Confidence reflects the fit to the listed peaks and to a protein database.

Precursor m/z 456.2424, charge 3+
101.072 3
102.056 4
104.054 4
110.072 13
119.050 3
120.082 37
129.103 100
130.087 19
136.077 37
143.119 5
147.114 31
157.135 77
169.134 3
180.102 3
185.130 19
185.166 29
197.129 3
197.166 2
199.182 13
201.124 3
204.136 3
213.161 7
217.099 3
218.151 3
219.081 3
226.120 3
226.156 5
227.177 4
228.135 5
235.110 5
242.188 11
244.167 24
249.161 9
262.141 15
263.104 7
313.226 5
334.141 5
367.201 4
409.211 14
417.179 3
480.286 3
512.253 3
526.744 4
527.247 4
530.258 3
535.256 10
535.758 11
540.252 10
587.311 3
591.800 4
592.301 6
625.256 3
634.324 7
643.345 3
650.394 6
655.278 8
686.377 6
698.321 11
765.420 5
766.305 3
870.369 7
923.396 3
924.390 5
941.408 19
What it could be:
- ALLKASQDMFDK [almost certain]
PTMs: none; Formula: C60H99N15O19S; Mass error: +6.7 ppm; Matched intensity: 65%; Protein's organism: Homo sapiens; Precursor neutral mass: 1365.705 Da
Peak annotations:
ion	m/z
y1	147.114
y2	262.141
y3	409.211
y4	540.252
y5	655.278
y7	870.369
y8	941.408
y9++	535.256
y10++	591.800
b2	185.130
y1-H2O	129.103
y1-NH3	130.087
y6-NH3	766.305
y8-H2O	923.396
y8-NH3	924.390
y9-NH3++	526.744
a2	157.135
int(LL-CO)	199.182
int(LL)	227.177
int(FD-CO)	235.110
int(LK)	242.188
int(FD)	263.104
int(LKA)	313.226
Imm-Q	101.072
Imm-M	104.054
Imm-F	120.082
y9-NH3++ M+1	527.247
y9++ M+1	535.758

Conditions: The material is from Homo sapiens. Protease used: trypsin. Peptides were fragmented with HCD.